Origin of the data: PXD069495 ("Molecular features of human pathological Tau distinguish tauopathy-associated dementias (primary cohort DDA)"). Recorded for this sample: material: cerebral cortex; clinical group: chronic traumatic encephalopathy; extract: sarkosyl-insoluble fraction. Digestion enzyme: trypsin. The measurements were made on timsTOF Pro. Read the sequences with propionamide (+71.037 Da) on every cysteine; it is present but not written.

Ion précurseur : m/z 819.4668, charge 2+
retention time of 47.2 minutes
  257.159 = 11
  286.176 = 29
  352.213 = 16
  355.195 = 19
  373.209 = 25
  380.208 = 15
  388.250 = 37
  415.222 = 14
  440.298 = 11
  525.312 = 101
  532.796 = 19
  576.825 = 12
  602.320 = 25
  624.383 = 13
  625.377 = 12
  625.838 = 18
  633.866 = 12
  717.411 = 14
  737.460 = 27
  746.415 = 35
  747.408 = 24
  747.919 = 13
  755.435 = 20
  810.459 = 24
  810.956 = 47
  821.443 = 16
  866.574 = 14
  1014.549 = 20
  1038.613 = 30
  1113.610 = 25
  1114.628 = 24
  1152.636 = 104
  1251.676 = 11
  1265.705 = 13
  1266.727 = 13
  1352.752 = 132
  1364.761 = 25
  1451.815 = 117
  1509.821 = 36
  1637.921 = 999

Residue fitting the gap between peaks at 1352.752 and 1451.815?
Gap of 99.063 observed, consistent with residue mass 99.068 for valine (V).

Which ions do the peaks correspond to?
y2-H2O 257.159; b3 286.176; b4-H2O 355.195; b4 373.209; y3 388.250; internal VSLD 415.222; y4 525.312; y10++ 576.825; y5 624.383; b12++ 625.838; y13-H2O++ 717.411; y6 737.460; b14++ 746.415; precursor-H2O++ 810.459; precursor-NH3++ 810.956; b10 1014.549; b11 1113.610; y10 1152.636; y11 1265.705; y12 1352.752; y13 1451.815; precursor 1637.921

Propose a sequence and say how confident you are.
SVVSLDGDKLVHIQK - 0.99